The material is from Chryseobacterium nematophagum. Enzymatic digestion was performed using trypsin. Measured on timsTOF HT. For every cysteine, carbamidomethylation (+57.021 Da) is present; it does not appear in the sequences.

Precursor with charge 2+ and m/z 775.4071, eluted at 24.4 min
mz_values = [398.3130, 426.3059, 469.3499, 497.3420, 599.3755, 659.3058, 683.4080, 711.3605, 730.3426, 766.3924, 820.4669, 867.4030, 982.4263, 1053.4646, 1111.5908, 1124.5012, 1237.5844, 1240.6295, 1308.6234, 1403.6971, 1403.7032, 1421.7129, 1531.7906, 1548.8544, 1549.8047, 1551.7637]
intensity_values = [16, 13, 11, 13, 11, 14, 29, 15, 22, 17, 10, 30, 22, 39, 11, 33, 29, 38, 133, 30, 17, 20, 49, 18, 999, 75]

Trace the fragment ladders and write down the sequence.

Charge 2+ and m/z 775.4071 put the neutral mass of the precursor at 1548.800 Da.

y series, C-terminal end first, starting from the mass of water plus a proton (19.018):
y 659.3058: +640.2880 = a gap, not read here
y 730.3426: +71.0368 = A
y 867.4030: +137.0604 = H
y 982.4263: +115.0233 = D
y 1053.4646: +71.0383 = A
y 1124.5012: +71.0366 = A
y 1237.5844: +113.0832 = L/I
y 1308.6234: +71.0390 = A
y 1421.7129: +113.0895 = L/I
What is left from the last y ion to MH+: 128.09 = K

b series, read from the N-terminus, starting from a proton (1.007):
b 426.3059: +425.2986 = a gap, not read here
b 497.3420: +71.0361 = A
b 683.4080: +186.0660 = tentatively W, or A + D, or E + G, order unknown
b 820.4669: +137.0589 = H
b 1111.5908: +291.1239 = tentatively Q + Y, order unknown
b 1240.6295: +129.0387 = E
b 1403.6971: +163.0676 = Y
Last b -> MH+ - H2O (whole peptide): 128.10 = K

Between the cleavages of b 1111.5908 and y 659.3058, by the precursor mass: 220.08 = tentatively G + Y, order unknown

Combined: KLALAADHA[220.08]EYK. These steps give only the mass of each gap. Any L could be I.

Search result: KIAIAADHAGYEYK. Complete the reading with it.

Gap 220.08 -> GY (220.085)
Peptide mass: 1548.794 Da (calculated).

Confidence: 99%
Fragment ions:
659.3058 y5
730.3426 y6
867.4030 y7
982.4263 y8
1053.4646 y9
1124.5012 y10
1237.5844 y11
1308.6234 y12
1421.7129 y13
711.3605 y13^2
426.3059 b4
497.3420 b5
683.4080 b7
820.4669 b8
1111.5908 b11
1240.6295 b12
1403.6971 b13
398.3130 a4
469.3499 a5
766.3924 prec-H2O^2
1549.8047 prec